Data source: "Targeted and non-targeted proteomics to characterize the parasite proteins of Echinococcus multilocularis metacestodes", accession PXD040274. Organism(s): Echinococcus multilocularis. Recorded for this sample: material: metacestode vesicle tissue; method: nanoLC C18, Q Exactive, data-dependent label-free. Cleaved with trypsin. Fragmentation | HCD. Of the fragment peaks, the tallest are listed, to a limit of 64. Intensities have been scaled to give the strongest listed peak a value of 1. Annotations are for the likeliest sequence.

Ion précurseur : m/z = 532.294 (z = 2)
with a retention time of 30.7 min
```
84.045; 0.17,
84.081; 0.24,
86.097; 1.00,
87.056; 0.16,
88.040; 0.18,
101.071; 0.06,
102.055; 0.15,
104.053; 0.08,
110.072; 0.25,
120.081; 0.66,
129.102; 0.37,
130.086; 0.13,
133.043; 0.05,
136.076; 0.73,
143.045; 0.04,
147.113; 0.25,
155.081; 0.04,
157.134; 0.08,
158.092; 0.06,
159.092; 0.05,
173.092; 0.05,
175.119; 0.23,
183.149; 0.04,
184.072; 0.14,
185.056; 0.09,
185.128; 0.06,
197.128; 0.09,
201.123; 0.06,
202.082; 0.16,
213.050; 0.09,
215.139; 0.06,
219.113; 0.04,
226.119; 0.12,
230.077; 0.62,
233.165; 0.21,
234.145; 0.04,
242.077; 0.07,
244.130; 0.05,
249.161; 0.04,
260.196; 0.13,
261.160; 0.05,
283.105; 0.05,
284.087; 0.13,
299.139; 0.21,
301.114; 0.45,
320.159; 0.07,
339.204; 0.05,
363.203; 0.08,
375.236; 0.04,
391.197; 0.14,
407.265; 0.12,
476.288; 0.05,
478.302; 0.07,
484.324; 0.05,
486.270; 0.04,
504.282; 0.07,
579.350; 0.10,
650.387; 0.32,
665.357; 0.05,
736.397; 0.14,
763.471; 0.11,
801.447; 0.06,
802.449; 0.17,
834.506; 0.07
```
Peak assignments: Imm-L/I (86.097), Imm-F (120.081), b_2 (230.077), b_3 (301.114), y_1-H2O (129.102), y_6 (650.387), y_1 (147.113), Imm-K-NH3 (84.081), internal FI-CO (233.165), Imm-D (88.040), a_2 (202.082), a_1 (87.056), internal ATAF (391.197), y_1-NH3 (130.086), b_3-NH3 (284.087), y_2 (260.196), internal ATA-H2O (226.119), y_3 (407.265), y_7 (763.471), y_5 (579.350), b_2-NH3 (213.050), internal AI-CO (157.134), y_8 (834.506), internal TAF (320.159), y_4 (478.302), internal AI (185.128), internal ATA (244.130), internal FI (261.160), internal AT (173.092), b_3-H2O (283.105), internal AF (219.113), internal AT-H2O (155.081)
Matches: {"NDAIATAFIK": "confident"}
Calculated monoisotopic mass: 1062.5710 Da
Bonds covered: 8 of 9
Protein's organism: Echinococcus multilocularis
Order not fixed by the main ion series: N1-D2